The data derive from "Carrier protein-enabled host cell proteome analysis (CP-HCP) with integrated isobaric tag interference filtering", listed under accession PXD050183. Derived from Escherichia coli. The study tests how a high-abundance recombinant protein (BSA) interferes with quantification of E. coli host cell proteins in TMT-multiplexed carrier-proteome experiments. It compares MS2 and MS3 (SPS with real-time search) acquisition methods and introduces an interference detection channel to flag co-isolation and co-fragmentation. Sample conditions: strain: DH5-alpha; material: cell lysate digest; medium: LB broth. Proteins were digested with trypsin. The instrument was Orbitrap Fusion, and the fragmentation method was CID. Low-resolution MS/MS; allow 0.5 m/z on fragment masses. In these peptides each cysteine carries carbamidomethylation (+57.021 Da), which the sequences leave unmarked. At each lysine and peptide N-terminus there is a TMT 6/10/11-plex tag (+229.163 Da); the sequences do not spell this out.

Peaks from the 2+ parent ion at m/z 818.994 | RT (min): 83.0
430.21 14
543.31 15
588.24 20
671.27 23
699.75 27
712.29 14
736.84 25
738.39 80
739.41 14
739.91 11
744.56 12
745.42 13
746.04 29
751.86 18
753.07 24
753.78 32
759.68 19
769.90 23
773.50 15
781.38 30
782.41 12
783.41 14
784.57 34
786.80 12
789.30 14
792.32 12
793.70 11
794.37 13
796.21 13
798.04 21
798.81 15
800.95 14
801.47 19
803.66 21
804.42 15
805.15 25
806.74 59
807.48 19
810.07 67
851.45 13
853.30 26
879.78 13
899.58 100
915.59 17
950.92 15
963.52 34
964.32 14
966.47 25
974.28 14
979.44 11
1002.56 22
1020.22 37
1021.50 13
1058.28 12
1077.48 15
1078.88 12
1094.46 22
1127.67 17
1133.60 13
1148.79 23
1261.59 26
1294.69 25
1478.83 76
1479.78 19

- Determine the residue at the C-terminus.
  Lysine (K).

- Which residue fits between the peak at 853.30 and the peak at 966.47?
  The residue mass of leucine or isoleucine (L/I) is 113.08, which matches the gap of 113.17.

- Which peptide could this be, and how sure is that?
  LSIQLDSFQK (high, 99%)

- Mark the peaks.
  {"738.39": "y4", "853.30": "y5", "966.47": "y6", "1094.46": "y7", "1294.69": "y9", "430.21": "b2", "543.31": "b3", "671.27": "b4", "784.57": "b5", "899.58": "b6", "1133.60": "b8", "1261.59": "b9", "1077.48": "y7-NH3", "810.07": "precursor-H2O(2+)", "739.41": "y4 isotope"}

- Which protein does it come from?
  DNA-directed RNA polymerase subunit beta (rpoB, P0A8V4), residues 28 to 37.

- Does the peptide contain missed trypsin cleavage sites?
  None.

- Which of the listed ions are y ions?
  y4, y5, y6, y7 and y9.